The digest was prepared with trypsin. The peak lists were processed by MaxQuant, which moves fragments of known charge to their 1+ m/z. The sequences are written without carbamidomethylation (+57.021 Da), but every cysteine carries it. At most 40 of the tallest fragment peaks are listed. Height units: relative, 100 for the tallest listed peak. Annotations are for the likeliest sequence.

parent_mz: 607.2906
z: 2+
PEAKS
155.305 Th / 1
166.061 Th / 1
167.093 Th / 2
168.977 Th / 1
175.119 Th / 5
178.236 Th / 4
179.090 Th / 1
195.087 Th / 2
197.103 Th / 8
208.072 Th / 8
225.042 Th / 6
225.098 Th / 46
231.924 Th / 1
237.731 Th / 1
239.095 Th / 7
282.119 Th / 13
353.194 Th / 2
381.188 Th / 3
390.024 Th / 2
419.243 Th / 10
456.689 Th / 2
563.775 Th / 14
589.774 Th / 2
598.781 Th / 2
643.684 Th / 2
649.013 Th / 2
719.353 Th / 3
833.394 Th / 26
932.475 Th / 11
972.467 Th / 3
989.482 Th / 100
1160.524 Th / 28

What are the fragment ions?
989.482,y9
225.098,b2
833.394,y7
563.775,y10^2+
282.119,b3
419.243,y3
197.103,a2
175.119,y1
381.188,b4
719.353,y6
195.087,int HG
167.093,int HG-CO
598.781,precursor-NH3^2+
353.194,a4

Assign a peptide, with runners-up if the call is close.
SHGVNNADMIR
Estimated confidence: 99%
Lower-ranked matches: nothing close

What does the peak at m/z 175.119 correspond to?
The peak at m/z 175.119 is y1: the last residue (R), charge 1+.

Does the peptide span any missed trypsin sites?
None present.